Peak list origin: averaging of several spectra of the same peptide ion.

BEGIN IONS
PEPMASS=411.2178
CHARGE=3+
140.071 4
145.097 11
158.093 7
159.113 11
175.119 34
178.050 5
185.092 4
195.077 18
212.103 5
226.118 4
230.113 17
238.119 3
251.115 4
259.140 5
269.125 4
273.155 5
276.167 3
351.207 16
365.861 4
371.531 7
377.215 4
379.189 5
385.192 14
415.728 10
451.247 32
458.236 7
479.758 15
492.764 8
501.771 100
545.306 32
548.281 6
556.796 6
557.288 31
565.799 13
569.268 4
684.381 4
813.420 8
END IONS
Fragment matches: 175.119 = y1 +R, 276.167 = y2 +T, 377.215 = y3 +T, 545.306 = y5 +PA, 273.155 = y5 2+, 351.207 = y6 2+ +R, 415.728 = y7 2+ +E, 451.247 = y8 2+ +A, 501.771 = y9 2+ +T, 565.799 = y10 2+ +Q, 230.113 = b2 +TQ, 158.093 = y1-NH3, 259.140 = y2-NH3, 684.381 = y6-NH3, 813.420 = y7-NH3, 492.764 = y9-H2O 2+, 556.796 = y10-H2O 2+, 557.288 = y10-NH3 2+, 212.103 = b2-H2O, 458.236 = int TAER
Assignment: TQTAERPATTR
ID confidence: almost certain
Modified residues: none; Theoretical neutral mass: 1230.6317 Da; Order taken from the database: P7-A8

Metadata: Organism(s): Escherichia coli. Fragmented using HCD.